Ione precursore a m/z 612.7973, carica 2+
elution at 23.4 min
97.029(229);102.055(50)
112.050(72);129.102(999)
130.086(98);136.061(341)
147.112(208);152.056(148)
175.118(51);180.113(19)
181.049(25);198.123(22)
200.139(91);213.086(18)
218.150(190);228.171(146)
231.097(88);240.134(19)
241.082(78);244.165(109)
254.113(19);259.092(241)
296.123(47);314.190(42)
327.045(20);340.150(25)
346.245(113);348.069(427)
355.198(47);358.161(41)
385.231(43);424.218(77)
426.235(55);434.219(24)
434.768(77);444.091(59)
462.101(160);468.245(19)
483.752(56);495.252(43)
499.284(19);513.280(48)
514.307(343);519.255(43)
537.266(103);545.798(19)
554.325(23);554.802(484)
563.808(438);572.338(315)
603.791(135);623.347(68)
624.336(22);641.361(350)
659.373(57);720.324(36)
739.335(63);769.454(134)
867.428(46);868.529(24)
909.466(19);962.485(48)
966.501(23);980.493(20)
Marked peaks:
* 102.055 = a1
* 129.102 = y1-H2O
* 130.086 = y1-NH3
* 147.112 = y1
* 200.139 = y2-H2O
* 218.150 = y2
* 231.097 = a2
* 241.082 = b2-H2O
* 259.092 = b2
* 340.150 = b3-H2O
* 346.245 = y3
* 355.198 = internal-PEK
* 358.161 = b3
* 385.231 = y7-H3PO4++
* 426.235 = internal-PEKA
* 434.219 = y7++
* 434.768 = y8-H3PO4++
* 468.245 = b4-H2O
* 483.752 = y8++
* 499.284 = y9-H3PO4++
* 554.325 = y5-H2O
* 563.808 = precursor-H3PO4++
* 572.338 = y5
* 603.791 = precursor-H2O++
* 641.361 = y6-H3PO4
* 739.335 = y6
* 769.454 = y7-H3PO4
* 867.428 = y7
* 868.529 = y8-H3PO4
* 909.466 = b8-H3PO4
* 966.501 = y8
* 980.493 = b9-H3PO4
Best hit: EEVKS[+79.9663]PEKAK
Estimated confidence: 99%
Monoisotopic mass: 1223.5799 Da; Error: +0.1 ppm; Intensity explained: 55%; Cleavages seen: 7 of 9

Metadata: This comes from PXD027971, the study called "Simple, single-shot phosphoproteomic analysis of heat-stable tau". Organisms in this study: Macaca mulatta and Rattus norvegicus. Experimental condition: material: dorsolateral prefrontal cortex; time: 28.6 years of age; age group: aged; extract: heat-stable fraction, TiO2 phosphopeptide enrichment. Protein digestion was performed with trypsin. Source instrument: Q Exactive.